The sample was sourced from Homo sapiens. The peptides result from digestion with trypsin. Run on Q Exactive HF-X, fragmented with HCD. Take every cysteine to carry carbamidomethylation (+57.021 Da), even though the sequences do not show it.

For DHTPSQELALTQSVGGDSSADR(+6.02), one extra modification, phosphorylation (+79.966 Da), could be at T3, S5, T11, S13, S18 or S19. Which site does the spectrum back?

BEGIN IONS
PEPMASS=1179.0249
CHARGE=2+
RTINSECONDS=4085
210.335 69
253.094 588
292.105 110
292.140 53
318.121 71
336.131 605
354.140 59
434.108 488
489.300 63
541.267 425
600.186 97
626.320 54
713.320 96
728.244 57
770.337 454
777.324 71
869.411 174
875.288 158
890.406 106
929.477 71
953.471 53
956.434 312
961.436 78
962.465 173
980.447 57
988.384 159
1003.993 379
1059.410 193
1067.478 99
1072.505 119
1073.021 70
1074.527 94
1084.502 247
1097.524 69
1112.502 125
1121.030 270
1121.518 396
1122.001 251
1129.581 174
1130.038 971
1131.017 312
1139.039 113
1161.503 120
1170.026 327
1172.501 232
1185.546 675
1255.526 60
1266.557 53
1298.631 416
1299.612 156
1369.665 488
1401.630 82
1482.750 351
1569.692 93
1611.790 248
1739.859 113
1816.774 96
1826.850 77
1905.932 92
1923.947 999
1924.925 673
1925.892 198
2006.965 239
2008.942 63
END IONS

The residue carrying it is T3: DHT(+79.97)PSQELALTQSVGGDSSADR(+6.02). A fit to b3+ at 434.108, y19++ at 962.465 and y19+ at 1923.947 is obtained with T3 and not with S5. Supporting ion data: b3+ at 434.108, y12+ at 1185.546 and y19+ at 1923.947. Fit: T3, not T11. Take b3+ at 434.108, y12+ at 1185.546 and y19+ at 1923.947: this evidence fits T3 and not S13.

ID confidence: 0.98
Peak identities: [(253.094, "b2+"), (336.131, "b3-H3PO4+"), (434.108, "b3+"), (541.267, "y5+"), (600.186, "b5-H2O+"), (626.320, "int PSQELA"), (713.320, "y7+"), (728.244, "b6-H2O+"), (770.337, "y8+"), (777.324, "b7-H3PO4+"), (869.411, "y9+"), (875.288, "b7+"), (890.406, "b8-H3PO4+"), (953.471, "y19-H2O++"), (956.434, "y10+"), (961.436, "b9-H3PO4+"), (962.465, "y19++"), (988.384, "b8+"), (1003.993, "y20-H3PO4++"), (1059.410, "b9+"), (1067.478, "y11-NH3+"), (1072.505, "y21-H3PO4++"), (1074.527, "b10-H3PO4+"), (1084.502, "y11+"), (1112.502, "y21-H2O++"), (1121.518, "y21++"), (1130.038, "precursor-H3PO4++"), (1170.026, "precursor-H2O++"), (1172.501, "b10+"), (1185.546, "y12+"), (1255.526, "b11-H2O+"), (1298.631, "y13+"), (1369.665, "y14+"), (1401.630, "b12+"), (1482.750, "y15+"), (1569.692, "b14-H2O+"), (1611.790, "y16+"), (1739.859, "y17+"), (1816.774, "b17+"), (1826.850, "y18+"), (1905.932, "y19-H2O+"), (1923.947, "y19+"), (2006.965, "y20-H3PO4+")]